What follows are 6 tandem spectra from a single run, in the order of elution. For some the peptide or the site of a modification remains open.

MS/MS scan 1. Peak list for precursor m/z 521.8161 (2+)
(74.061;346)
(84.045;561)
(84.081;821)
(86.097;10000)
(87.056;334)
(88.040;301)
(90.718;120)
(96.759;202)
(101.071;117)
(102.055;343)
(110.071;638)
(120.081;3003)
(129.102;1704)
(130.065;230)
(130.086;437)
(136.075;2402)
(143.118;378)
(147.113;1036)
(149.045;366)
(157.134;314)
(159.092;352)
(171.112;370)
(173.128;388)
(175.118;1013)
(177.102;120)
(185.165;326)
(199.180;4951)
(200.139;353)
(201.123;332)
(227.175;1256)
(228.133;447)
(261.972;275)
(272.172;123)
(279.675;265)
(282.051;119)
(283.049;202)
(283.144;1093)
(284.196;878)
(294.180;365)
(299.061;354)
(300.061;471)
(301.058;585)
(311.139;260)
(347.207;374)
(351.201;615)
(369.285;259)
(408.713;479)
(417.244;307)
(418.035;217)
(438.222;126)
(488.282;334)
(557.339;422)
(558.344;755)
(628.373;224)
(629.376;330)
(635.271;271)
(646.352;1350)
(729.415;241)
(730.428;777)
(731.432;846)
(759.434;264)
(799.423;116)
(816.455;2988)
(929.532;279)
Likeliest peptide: IIGISAANGVK
Estimated confidence: 99%
Also possible: none close
Chemical formula: C46H83N13O14 | Observed mass: 1041.618 Da
Interpreted peaks:
(74.061;346) "none"
(84.045;561) "none"
(84.081;821) "imm K-NH3"
(86.097;10000) "imm L/I"
(87.056;334) "imm N"
(88.040;301) "none"
(90.718;120) "none"
(96.759;202) "none"
(101.071;117) "none"
(102.055;343) "none"
(110.071;638) "none"
(120.081;3003) "none"
(129.102;1704) "y1-H2O+"
(130.065;230) "none"
(130.086;437) "y1-NH3+"
(136.075;2402) "none"
(143.118;378) "internal IG-CO"
(147.113;1036) "y1+"
(149.045;366) "none"
(157.134;314) "none"
(159.092;352) "none"
(171.112;370) "internal IG"
(173.128;388) "internal IS-CO"
(175.118;1013) "none"
(177.102;120) "none"
(185.165;326) "none"
(199.180;4951) "a2+"
(200.139;353) "none"
(201.123;332) "internal IS"
(227.175;1256) "b2+"
(228.133;447) "none"
(261.972;275) "none"
(272.172;123) "none"
(279.675;265) "none"
(282.051;119) "none"
(283.049;202) "none"
(283.144;1093) "none"
(284.196;878) "b3+"
(294.180;365) "none"
(299.061;354) "none"
(300.061;471) "none"
(301.058;585) "none"
(311.139;260) "none"
(347.207;374) "none"
(351.201;615) "none"
(369.285;259) "none"
(408.713;479) "none"
(417.244;307) "y4+"
(418.035;217) "none"
(438.222;126) "none"
(488.282;334) "y5+"
(557.339;422) "none"
(558.344;755) "none"
(628.373;224) "none"
(629.376;330) "none"
(635.271;271) "none"
(646.352;1350) "y7+"
(729.415;241) "none"
(730.428;777) "none"
(731.432;846) "none"
(759.434;264) "y8+"
(799.423;116) "y9-NH3+"
(816.455;2988) "y9+"
(929.532;279) "y10+"

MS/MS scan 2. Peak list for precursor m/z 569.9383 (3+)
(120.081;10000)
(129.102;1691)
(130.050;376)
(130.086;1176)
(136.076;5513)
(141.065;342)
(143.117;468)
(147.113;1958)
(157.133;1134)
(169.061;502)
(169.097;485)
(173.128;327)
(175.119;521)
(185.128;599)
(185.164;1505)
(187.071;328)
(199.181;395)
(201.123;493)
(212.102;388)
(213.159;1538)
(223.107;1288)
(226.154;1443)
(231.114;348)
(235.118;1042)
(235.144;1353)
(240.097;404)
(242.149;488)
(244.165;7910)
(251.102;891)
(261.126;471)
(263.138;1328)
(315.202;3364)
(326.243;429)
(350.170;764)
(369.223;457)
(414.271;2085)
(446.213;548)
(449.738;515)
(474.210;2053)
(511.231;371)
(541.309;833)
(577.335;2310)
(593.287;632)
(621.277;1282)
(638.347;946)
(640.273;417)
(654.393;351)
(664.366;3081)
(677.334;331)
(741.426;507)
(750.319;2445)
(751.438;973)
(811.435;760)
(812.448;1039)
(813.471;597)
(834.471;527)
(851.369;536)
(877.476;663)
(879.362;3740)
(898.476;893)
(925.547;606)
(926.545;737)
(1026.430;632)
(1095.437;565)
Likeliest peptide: EGAPHFEEFSYVAPK
Estimated confidence: 99%
Also possible: none close
Chemical formula: C80H110N18O24 | Observed mass: 1706.793 Da
Interpreted peaks:
(120.081;10000) "imm F"
(129.102;1691) "y1-H2O+"
(130.050;376) "none"
(130.086;1176) "y1-NH3+"
(136.076;5513) "imm Y"
(141.065;342) "none"
(143.117;468) "none"
(147.113;1958) "y1+"
(157.133;1134) "none"
(169.061;502) "b2-H2O+"
(169.097;485) "internal AP"
(173.128;327) "none"
(175.119;521) "none"
(185.128;599) "none"
(185.164;1505) "none"
(187.071;328) "b2+"
(199.181;395) "none"
(201.123;493) "none"
(212.102;388) "none"
(213.159;1538) "none"
(223.107;1288) "internal SY-CO"
(226.154;1443) "y2-H2O+"
(231.114;348) "none"
(235.118;1042) "internal PH"
(235.144;1353) "internal YV-CO"
(240.097;404) "b3-H2O+"
(242.149;488) "none"
(244.165;7910) "y2+"
(251.102;891) "internal SY"
(261.126;471) "none"
(263.138;1328) "internal YV"
(315.202;3364) "y3+"
(326.243;429) "none"
(350.170;764) "internal SYV"
(369.223;457) "none"
(414.271;2085) "y4+"
(446.213;548) "none"
(449.738;515) "none"
(474.210;2053) "b5-H2O+"
(511.231;371) "internal PHFE"
(541.309;833) "none"
(577.335;2310) "y5+"
(593.287;632) "none"
(621.277;1282) "b6-H2O+"
(638.347;946) "none"
(640.273;417) "internal PHFEE"
(654.393;351) "none"
(664.366;3081) "y6+"
(677.334;331) "none"
(741.426;507) "none"
(750.319;2445) "b7-H2O+"
(751.438;973) "none"
(811.435;760) "y7+"
(812.448;1039) "none"
(813.471;597) "none"
(834.471;527) "none"
(851.369;536) "none"
(877.476;663) "none"
(879.362;3740) "b8-H2O+"
(898.476;893) "none"
(925.547;606) "none"
(926.545;737) "none"
(1026.430;632) "b9-H2O+"
(1095.437;565) "none"
Probable co-eluting peptide: IVIASITAPPR [z=2] - y1+ 175.119, b2+ 213.159, b3+ 326.243, y3+ 369.223, y5+ 541.309, y6+ 654.393, y7+ 741.426, y9+ 925.547

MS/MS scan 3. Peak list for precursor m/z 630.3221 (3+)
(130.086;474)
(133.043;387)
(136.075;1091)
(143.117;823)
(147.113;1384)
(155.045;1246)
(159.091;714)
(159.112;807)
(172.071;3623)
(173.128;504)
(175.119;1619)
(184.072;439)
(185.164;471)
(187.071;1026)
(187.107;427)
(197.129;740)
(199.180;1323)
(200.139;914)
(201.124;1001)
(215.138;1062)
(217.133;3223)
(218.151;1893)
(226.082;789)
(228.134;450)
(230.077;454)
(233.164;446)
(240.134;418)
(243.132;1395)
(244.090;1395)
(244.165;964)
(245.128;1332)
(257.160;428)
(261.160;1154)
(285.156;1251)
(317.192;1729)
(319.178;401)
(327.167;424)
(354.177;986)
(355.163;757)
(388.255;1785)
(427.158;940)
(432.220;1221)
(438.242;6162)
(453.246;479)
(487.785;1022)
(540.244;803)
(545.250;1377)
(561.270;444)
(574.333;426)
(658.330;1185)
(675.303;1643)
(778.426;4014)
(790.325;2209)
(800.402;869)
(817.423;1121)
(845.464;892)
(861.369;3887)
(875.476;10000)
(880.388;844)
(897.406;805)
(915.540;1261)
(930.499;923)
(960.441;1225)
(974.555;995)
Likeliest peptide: GNLSVNEGGSVPFGWGIAK
Estimated confidence: 99%
Also possible: none close
Chemical formula: C85H129N23O26 | Observed mass: 1887.944 Da
Interpreted peaks:
(130.086;474) "y1-NH3+"
(133.043;387) "none"
(136.075;1091) "none"
(143.117;823) "none"
(147.113;1384) "y1+"
(155.045;1246) "b2-NH3+"
(159.091;714) "imm W"
(159.112;807) "internal SV-CO"
(172.071;3623) "b2+"
(173.128;504) "none"
(175.119;1619) "none"
(184.072;439) "none"
(185.164;471) "none"
(187.071;1026) "internal EG"
(187.107;427) "internal SV"
(197.129;740) "internal VP"
(199.180;1323) "none"
(200.139;914) "y2-H2O+"
(201.124;1001) "y2-NH3+"
(215.138;1062) "none"
(217.133;3223) "internal PF-CO"
(218.151;1893) "y2+"
(226.082;789) "none"
(228.134;450) "internal NL"
(230.077;454) "none"
(233.164;446) "none"
(240.134;418) "none"
(243.132;1395) "none"
(244.090;1395) "none"
(244.165;964) "none"
(245.128;1332) "internal PF"
(257.160;428) "a3+"
(261.160;1154) "none"
(285.156;1251) "b3+"
(317.192;1729) "none"
(319.178;401) "none"
(327.167;424) "none"
(354.177;986) "b4-H2O+"
(355.163;757) "b4-NH3+"
(388.255;1785) "y4+"
(427.158;940) "none"
(432.220;1221) "none"
(438.242;6162) "y8++"
(453.246;479) "b5-H2O+"
(487.785;1022) "none"
(540.244;803) "none"
(545.250;1377) "internal PFGWG"
(561.270;444) "none"
(574.333;426) "y5+"
(658.330;1185) "internal PFGWGI"
(675.303;1643) "none"
(778.426;4014) "y7+"
(790.325;2209) "none"
(800.402;869) "none"
(817.423;1121) "none"
(845.464;892) "none"
(861.369;3887) "none"
(875.476;10000) "y8+"
(880.388;844) "none"
(897.406;805) "b10-H2O+"
(915.540;1261) "none"
(930.499;923) "none"
(960.441;1225) "none"
(974.555;995) "y9+"

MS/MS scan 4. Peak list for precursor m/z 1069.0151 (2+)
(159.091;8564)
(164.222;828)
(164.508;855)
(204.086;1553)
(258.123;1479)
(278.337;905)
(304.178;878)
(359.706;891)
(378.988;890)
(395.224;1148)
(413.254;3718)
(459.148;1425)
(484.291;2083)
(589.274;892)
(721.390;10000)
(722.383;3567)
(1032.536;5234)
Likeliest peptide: LIWAYNDNDPVDPQTFTK
Estimated confidence: 90%
Also possible: none close
Chemical formula: C98H141N23O31 | Observed mass: 2136.016 Da
Interpreted peaks:
(159.091;8564) "imm W"
(164.222;828) "none"
(164.508;855) "none"
(204.086;1553) "none"
(258.123;1479) "internal WA"
(278.337;905) "none"
(304.178;878) "none"
(359.706;891) "none"
(378.988;890) "none"
(395.224;1148) "y3+"
(413.254;3718) "b3+"
(459.148;1425) "internal NDND"
(484.291;2083) "b4+"
(589.274;892) "none"
(721.390;10000) "y6+"
(722.383;3567) "none"
(1032.536;5234) "y9+"

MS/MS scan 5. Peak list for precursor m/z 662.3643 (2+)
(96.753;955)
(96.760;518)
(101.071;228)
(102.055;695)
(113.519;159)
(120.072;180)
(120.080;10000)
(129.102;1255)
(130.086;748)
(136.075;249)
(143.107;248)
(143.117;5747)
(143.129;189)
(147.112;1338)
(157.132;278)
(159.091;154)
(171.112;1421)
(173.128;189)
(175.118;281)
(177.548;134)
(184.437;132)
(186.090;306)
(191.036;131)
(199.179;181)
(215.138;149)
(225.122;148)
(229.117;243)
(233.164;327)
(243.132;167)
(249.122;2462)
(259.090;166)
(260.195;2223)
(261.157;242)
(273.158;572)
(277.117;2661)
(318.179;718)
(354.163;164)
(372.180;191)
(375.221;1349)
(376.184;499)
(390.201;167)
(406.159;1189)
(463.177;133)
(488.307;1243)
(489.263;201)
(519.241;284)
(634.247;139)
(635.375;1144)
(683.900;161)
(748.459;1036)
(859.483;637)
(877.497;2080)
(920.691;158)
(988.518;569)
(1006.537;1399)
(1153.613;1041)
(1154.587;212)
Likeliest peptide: GIFEELFLDLK
Estimated confidence: 99%
Also possible: none close
Chemical formula: C64H98N12O18 | Observed mass: 1322.714 Da
Interpreted peaks:
(96.753;955) "none"
(96.760;518) "none"
(101.071;228) "none"
(102.055;695) "imm E"
(113.519;159) "none"
(120.072;180) "none"
(120.080;10000) "imm F"
(129.102;1255) "y1-H2O+"
(130.086;748) "y1-NH3+"
(136.075;249) "none"
(143.107;248) "none"
(143.117;5747) "a2+"
(143.129;189) "none"
(147.112;1338) "y1+"
(157.132;278) "none"
(159.091;154) "none"
(171.112;1421) "b2+"
(173.128;189) "none"
(175.118;281) "none"
(177.548;134) "none"
(184.437;132) "none"
(186.090;306) "none"
(191.036;131) "none"
(199.179;181) "none"
(215.138;149) "internal EL-CO"
(225.122;148) "internal EL-H2O"
(229.117;243) "internal LD"
(233.164;327) "internal IF-CO"
(243.132;167) "internal EL"
(249.122;2462) "internal FE-CO"
(259.090;166) "internal EE"
(260.195;2223) "y2+"
(261.157;242) "internal IF"
(273.158;572) "none"
(277.117;2661) "internal FE"
(318.179;718) "b3+"
(354.163;164) "none"
(372.180;191) "none"
(375.221;1349) "y3+"
(376.184;499) "internal FLD"
(390.201;167) "internal IFE"
(406.159;1189) "internal FEE"
(463.177;133) "none"
(488.307;1243) "y4+"
(489.263;201) "none"
(519.241;284) "internal IFEE"
(634.247;139) "none"
(635.375;1144) "y5+"
(683.900;161) "none"
(748.459;1036) "y6+"
(859.483;637) "y7-H2O+"
(877.497;2080) "y7+"
(920.691;158) "none"
(988.518;569) "y8-H2O+"
(1006.537;1399) "y8+"
(1153.613;1041) "y9+"
(1154.587;212) "none"

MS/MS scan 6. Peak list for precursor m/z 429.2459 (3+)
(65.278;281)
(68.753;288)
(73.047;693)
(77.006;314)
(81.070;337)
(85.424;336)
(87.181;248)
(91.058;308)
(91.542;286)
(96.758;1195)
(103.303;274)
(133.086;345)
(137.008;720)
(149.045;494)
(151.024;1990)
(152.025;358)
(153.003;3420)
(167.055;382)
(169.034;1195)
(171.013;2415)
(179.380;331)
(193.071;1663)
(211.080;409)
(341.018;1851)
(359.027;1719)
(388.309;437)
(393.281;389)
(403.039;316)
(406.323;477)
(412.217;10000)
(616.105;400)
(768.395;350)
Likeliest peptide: LNPSTLMILQR
Estimated confidence: 30%
Also possible: anything else (confidence 70%)
Observed mass: 1284.716 Da
Interpreted peaks:
(65.278;281) "none"
(68.753;288) "none"
(73.047;693) "none"
(77.006;314) "none"
(81.070;337) "none"
(85.424;336) "none"
(87.181;248) "none"
(91.058;308) "none"
(91.542;286) "none"
(96.758;1195) "none"
(103.303;274) "none"
(133.086;345) "none"
(137.008;720) "none"
(149.045;494) "none"
(151.024;1990) "none"
(152.025;358) "none"
(153.003;3420) "none"
(167.055;382) "none"
(169.034;1195) "none"
(171.013;2415) "none"
(179.380;331) "none"
(193.071;1663) "none"
(211.080;409) "none"
(341.018;1851) "none"
(359.027;1719) "none"
(388.309;437) "none"
(393.281;389) "none"
(403.039;316) "none"
(406.323;477) "none"
(412.217;10000) "b4+"
(616.105;400) "none"
(768.395;350) "none"

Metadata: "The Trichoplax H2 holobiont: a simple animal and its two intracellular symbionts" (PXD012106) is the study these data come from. Material from Trichoplax sp. H2 was analysed. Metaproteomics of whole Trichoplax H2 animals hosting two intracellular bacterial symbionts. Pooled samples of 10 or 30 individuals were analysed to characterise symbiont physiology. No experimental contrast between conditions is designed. FASP digestion of pooled Trichoplax (10 or 30 animals), 0.8-3 ug peptide, nanoLC 75 cm C18 column with 460 min gradient, Q Exactive Plus. Experimental condition: material: whole animals. Proteolysis: trypsin. MS2 fragmentation method: HCD.